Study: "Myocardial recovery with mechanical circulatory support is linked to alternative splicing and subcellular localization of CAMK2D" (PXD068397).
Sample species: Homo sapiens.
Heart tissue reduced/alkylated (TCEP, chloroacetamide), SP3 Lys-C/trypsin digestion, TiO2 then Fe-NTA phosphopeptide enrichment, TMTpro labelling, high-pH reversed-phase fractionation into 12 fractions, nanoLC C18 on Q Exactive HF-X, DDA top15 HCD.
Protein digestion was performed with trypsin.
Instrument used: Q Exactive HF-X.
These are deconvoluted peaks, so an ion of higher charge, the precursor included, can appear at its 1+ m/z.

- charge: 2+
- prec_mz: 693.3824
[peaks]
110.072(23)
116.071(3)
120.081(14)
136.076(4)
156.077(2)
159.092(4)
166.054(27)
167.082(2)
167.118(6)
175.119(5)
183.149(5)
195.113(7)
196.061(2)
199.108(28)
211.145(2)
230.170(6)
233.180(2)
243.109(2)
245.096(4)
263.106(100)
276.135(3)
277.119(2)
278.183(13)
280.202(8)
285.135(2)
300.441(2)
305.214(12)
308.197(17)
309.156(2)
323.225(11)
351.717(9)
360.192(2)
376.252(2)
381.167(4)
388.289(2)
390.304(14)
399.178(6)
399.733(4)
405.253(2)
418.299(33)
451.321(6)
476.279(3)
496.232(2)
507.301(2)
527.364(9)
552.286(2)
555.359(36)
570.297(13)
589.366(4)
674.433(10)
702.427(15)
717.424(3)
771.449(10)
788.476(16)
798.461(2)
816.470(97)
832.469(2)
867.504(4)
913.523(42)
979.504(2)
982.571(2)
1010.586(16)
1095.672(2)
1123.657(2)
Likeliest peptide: [+304.2071]-IHFNPPLPM[+15.9949] (confident)
Theoretical neutral mass: 1384.7498 Da
Mass error: +0.3 ppm
Bond coverage: 7 of 8
From protein: Amine oxidase [flavin-containing] B (MAOB, P27338)
Position in protein: 272-280
Peptide ends: one end was not made by the enzyme
Order not fixed by the main ion series: P6-L7
Matched peaks: 263.11 [y2], 816.47 [b4], 913.52 [b5], 555.36 [b2], 418.30 [b1], 199.11 [y2-CH4SO], 166.05 [y1], 110.07 [imm. H], 308.20 [internal PPL], 788.48 [a4], 702.43 [b3], 120.08 [imm. F], 390.30 [a1], 570.30 [y5], 305.21 [cleaved tag], 674.43 [a3], 527.36 [a2], 195.11 [internal PP], 399.18 [internal HFN], 167.12 [internal PP-CO], 183.15 [internal PL-CO], 399.73 [b4-H2O²⁺], 245.10 [y2-H2O], 211.15 [internal PL], 1123.66 [b7], 285.14 [internal HF], 1095.67 [a7], 798.46 [b4-H2O], 309.16 [internal NPP], 405.25 [internal PPLP], 496.23 [internal HFNP]